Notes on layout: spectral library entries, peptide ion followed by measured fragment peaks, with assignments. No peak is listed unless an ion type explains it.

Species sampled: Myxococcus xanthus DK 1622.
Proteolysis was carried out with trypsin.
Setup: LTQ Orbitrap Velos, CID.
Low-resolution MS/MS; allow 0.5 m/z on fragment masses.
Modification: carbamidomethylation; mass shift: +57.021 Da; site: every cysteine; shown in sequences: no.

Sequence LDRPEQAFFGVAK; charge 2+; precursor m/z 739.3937
'721.4','100.0' [b6-H2O] '625.4','46.7' [y11^2] '611.3','40.9' [b5] '1260.7','40.6' [b11] '1093.6','29.3' [y10]
'1161.6','27.0' [b10] '1331.9','22.2' [b12] '957.4','21.5' [b8] '1261.7','20.1' [b11 isotope] '503.3','18.2' [y5-H2O]
'1104.7','17.0' [b9] '1094.8','15.7' [y10 isotope] '385.2','15.5' [b3] '374.3','13.8' [y4] '668.4','11.3' [y6]
'1332.9','11.1' [b12 isotope] '547.5','10.3' [y10^2] '810.5','9.9' [b7]
Estimated confidence: 99%

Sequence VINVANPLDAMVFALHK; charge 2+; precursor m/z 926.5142
'1241.7','100.0' [y11] '1242.7','71.2' [y11 isotope] '1355.7','43.2' [y12] '1426.8','38.5' [y13] '1427.8','24.2' [y13 isotope]
'916.5','23.7' [y8] '611.3','23.3' [b6] '594.3','17.6' [b6-NH3] '327.1','15.2' [b3] '497.3','15.1' [b5]
'615.3','14.2' [y5] '714.4','13.6' [y6] '426.2','13.2' [b4] '398.2','12.9' [a4] '1031.5','12.8' [y9]
'845.5','11.7' [y7] '583.3','9.8' [a6] '1144.6','9.5' [y10] '827.4','7.7' [y7-H2O] '616.2','7.6' [y5 isotope]
Estimated confidence: 99%

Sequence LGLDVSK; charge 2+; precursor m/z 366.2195
'618.4','100.0' [y6] '561.3','61.1' [y5] '357.3','29.0' [precursor-H2O^2] '619.3','25.1' [y6 isotope] '448.3','23.2' [y4]
'171.0','22.1' [b2] '217.1','16.9' [y2-NH3] '562.3','15.5' [y5 isotope] '601.4','14.9' [y6-NH3] '399.2','10.5' [b4]
'333.3','10.2' [y3] '498.3','5.6' [b5] '284.2','4.5' [b3] '143.1','4.5' [a2] '234.1','3.9' [y2]
'147.2','3.6' [y1] '316.2','3.5' [y3-NH3]
Estimated confidence: 99%

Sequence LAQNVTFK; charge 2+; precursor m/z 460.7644
'451.6','100.0' [precursor-H2O^2] '736.4','91.1' [y6] '368.8','33.3' [y6^2] '608.4','28.0' [y5] '737.4','26.0' [y6 isotope]
'395.2','22.4' [y3] '185.1','22.0' [b2] '807.5','17.3' [y7] '157.1','10.2' [a2] '494.3','9.1' [y4]
'294.2','9.0' [y2] '719.4','8.7' [y6-NH3] '404.3','7.9' [y7^2] '313.1','7.0' [b3] '808.7','6.0' [y7 isotope]
Estimated confidence: 99%

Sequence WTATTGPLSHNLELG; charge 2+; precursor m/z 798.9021
'761.3','100.0' [b14^2] '1036.5','70.1' [y10] '704.8','64.4' [b13^2] '882.5','58.7' [y8] '979.5','46.3' [y9]
'769.3','38.1' [y7] '1137.6','31.5' [y11] '1309.7','30.4' [y13] '1279.7','28.9' [b12] '682.3','28.5' [y6]
'1238.8','21.1' [y12] '569.5','18.8' [y11^2] '1037.6','18.1' [y10 isotope]
Estimated confidence: 99%

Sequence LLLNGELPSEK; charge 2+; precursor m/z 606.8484
'986.6','100.0' [y9] '494.1','89.6' [y9^2] '460.3','66.7' [y4] '873.4','64.9' [y8] '987.5','49.0' [y9 isotope]
'759.4','44.7' [y7] '227.2','34.7' [b2] '199.1','27.2' [a2] '573.4','23.0' [y5] '874.6','21.6' [y8 isotope]
'598.0','21.0' [precursor-H2O^2] '753.4','19.8' [b7] '550.5','18.6' [y10^2] '969.5','17.7' [y9-NH3] '623.4','15.8' [b6-NH3]
'736.5','15.6' [b7-NH3] '919.5','15.5' [b9-H2O] '760.6','13.0' [y7 isotope] '461.4','12.7' [y4 isotope] '970.6','11.2' [y9-NH3 isotope]
'340.2','9.8' [b3] '454.3','8.9' [b4] '1066.7','8.6' [b10] '640.4','8.5' [b6] '737.7','8.1' [b7-NH3 isotope]
'754.4','7.2' [b7 isotope] '1067.8','6.2' [b10 isotope] '856.5','4.9' [y8-NH3] '363.3','4.7' [y3] '556.4','4.6' [y5-NH3]
Estimated confidence: 99%